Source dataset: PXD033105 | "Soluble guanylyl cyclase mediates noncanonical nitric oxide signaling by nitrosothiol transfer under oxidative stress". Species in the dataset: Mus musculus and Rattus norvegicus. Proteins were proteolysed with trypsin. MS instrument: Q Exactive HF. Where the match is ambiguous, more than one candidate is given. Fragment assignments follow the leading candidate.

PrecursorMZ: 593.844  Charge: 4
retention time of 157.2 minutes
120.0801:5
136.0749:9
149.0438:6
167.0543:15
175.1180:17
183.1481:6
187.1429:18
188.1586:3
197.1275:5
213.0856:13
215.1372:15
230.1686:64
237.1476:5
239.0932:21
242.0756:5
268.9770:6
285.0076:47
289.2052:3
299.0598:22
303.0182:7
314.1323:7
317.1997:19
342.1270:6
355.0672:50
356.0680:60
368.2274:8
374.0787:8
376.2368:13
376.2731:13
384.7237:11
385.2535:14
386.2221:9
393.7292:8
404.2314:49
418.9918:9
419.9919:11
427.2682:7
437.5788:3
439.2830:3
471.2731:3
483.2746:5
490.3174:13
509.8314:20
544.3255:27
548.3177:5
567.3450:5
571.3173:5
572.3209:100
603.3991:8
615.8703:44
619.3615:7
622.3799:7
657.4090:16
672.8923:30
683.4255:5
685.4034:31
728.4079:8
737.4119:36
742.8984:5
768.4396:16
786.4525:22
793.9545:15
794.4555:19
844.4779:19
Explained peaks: imm. Y (136.0749), y1 (175.1180), int. IT-CO (187.1429), int. IT-H2O (197.1275), int. PD (213.0856), int. IT (215.1372), whole tag (230.1686), a1 (289.2052), b1 (317.1997), y3-NH3 (368.2274), a2 (376.2368), y3 (385.2535), b2-H2O (386.2221), b2 (404.2314), b3-H2O (483.2746), y6++ (509.8314), a4 (544.3255), y4 (548.3177), y7++ (567.3450), b4 (572.3209), y8++ (615.8703), a5 (657.4090), y9++ (672.8923), int. PDIK(tmt) (683.4255), b5 (685.4034), y10-H2O++ (728.4079), y10++ (737.4119), b6-H2O (768.4396), b6 (786.4525), y11++ (793.9545), y11++ 13C (794.4555), y12++ (844.4779)
Peptide matches:
1. (tmt)-SSPAITLENPDIK(tmt)YPLR (almost certain)
Formula: C102[13C]8H180N24[15N]2O31
Theoretical neutral mass: 2371.3517 Da
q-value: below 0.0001
Measured neutral mass: 2371.347 Da